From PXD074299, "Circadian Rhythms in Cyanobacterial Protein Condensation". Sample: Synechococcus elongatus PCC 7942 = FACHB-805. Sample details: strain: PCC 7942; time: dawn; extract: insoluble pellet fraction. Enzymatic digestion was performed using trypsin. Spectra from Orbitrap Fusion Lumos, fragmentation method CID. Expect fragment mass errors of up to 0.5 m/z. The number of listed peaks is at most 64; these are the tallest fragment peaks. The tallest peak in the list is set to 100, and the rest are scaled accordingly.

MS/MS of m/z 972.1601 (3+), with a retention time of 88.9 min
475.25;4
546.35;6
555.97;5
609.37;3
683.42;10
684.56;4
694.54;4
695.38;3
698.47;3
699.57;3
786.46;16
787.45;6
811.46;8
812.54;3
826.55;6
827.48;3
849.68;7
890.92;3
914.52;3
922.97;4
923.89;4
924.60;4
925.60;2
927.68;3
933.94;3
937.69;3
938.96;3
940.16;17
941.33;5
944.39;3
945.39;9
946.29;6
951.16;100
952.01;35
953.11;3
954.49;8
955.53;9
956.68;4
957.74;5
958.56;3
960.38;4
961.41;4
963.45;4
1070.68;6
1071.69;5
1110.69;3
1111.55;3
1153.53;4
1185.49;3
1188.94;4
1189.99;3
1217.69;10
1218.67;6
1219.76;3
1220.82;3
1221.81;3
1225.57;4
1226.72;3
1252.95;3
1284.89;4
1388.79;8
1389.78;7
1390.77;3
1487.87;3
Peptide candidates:
1. [TMT6plex]-LNQLQEDM[Oxidation]PLVYDWLQHAQATR - near certain, 99%
Theoretical neutral mass: 2913.4646 Da
Explained intensity: 30%
Backbone bonds with an ion: 14 of 21
Precursor neutral mass: 2913.458 Da
Residues the ladder does not order: L1-L4, P9-L10, Q19-R22
Peak labels:
ion	m/z
y(4)	475.25
y(5)	546.35
y(6)	683.42
y(6) isotope	684.56
b(4)	698.47
y(7)	811.46
y(7) isotope	812.54
b(5)	826.55
b(5) isotope	827.48
y(14)++	849.68
y(15)++	922.97
y(8)	924.60
y(8) isotope	925.60
b(6)	955.53
b(6) isotope	956.68
b(7)	1070.68
y(9)	1110.69
y(9) isotope	1111.55
b(8)	1217.69
b(8) isotope	1218.67
y(10)	1225.57
y(10) isotope	1226.72
y(11)	1388.79
y(11) isotope	1389.78
y(12)	1487.87